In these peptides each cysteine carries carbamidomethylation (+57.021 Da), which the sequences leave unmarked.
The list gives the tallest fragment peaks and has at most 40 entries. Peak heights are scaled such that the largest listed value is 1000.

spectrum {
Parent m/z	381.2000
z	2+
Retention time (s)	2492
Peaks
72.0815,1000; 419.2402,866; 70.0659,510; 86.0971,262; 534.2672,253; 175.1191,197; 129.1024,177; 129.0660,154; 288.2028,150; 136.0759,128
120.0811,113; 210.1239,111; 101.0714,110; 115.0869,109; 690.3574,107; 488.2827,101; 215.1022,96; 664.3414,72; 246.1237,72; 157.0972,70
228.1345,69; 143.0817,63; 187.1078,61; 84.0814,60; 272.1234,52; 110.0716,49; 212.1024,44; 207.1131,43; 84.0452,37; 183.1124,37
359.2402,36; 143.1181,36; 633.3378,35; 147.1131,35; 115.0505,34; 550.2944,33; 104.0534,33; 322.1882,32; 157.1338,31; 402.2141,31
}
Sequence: AGVDPFR
Probability correct: 0.99
Close rivals: none in contention
Formula: C34H52N10O10
Calculated mass: 760.3868 Da
Mass error: -1.8 ppm
Intensity explained: 73%
Cleavages seen: 6 of 6
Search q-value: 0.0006
From protein: BON domain-containing protein (EHO51_09180, A0A3G8M9G8)
Precursor neutral mass: 760.385 Da
Order not shown by the fragments: none
Marked peaks:
* 70.0659 = immonium P
* 72.0815 = immonium V
* 101.0714 = a2+
* 120.0811 = immonium F
* 129.0660 = b2+
* 129.1024 = int GV-CO
* 157.0972 = int GV
* 175.1191 = y1+
* 187.1078 = int VD-CO
* 210.1239 = b3-H2O+
* 215.1022 = int VD
* 228.1345 = b3+
* 272.1234 = int GVD
* 322.1882 = y2+
* 402.2141 = y3-NH3+
* 419.2402 = y3+
* 534.2672 = y4+
* 633.3378 = y5+
* 690.3574 = y6+

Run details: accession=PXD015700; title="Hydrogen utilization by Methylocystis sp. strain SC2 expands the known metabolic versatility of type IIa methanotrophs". Source organism: Methylocystis hydrogenophila. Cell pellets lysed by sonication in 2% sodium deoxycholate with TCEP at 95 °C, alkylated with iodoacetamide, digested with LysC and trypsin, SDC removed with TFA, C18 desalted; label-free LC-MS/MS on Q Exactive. Sample details: strain: SC2; material: cells. Protease: trypsin. Data were collected on Q Exactive.